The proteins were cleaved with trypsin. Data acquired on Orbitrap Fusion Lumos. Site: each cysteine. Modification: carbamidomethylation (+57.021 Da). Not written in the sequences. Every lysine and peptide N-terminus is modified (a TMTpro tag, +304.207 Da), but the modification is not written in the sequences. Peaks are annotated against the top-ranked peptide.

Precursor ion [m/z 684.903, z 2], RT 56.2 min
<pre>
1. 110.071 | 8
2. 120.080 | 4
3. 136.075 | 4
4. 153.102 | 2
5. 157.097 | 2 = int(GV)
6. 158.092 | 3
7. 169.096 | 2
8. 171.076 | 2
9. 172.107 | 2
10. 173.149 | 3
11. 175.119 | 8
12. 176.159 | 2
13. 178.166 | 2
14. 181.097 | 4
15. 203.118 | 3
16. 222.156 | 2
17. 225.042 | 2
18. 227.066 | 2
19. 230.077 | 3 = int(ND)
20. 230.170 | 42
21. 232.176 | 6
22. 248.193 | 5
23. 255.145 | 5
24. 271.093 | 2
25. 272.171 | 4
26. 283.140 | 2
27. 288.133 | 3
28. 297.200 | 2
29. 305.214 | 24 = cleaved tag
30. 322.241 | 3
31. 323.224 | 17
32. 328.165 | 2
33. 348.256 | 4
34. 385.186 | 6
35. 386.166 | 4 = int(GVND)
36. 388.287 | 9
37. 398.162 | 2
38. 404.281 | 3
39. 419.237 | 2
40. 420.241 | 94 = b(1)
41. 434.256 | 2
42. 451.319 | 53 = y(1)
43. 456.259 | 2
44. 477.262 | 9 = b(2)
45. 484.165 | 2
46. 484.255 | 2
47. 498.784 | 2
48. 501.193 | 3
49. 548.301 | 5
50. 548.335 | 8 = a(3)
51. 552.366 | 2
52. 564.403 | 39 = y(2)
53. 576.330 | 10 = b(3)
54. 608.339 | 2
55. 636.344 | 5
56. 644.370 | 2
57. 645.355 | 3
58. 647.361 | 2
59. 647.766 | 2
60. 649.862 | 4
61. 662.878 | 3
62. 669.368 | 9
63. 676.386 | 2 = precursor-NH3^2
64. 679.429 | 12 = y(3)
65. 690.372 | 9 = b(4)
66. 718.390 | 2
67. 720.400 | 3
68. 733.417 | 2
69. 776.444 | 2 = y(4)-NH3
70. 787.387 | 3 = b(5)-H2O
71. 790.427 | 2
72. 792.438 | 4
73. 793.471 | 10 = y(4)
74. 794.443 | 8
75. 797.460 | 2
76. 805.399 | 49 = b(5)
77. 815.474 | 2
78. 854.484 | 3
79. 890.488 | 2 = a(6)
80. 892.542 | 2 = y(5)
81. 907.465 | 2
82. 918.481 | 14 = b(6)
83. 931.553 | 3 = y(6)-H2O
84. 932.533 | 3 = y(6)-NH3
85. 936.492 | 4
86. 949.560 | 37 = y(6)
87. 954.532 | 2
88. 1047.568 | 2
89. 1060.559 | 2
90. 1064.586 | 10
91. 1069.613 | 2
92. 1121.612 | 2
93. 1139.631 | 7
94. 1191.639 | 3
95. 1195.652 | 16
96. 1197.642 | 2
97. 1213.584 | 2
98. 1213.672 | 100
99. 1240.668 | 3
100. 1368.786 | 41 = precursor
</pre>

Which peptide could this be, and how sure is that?
N[Deamidated]GVNDIK (99%)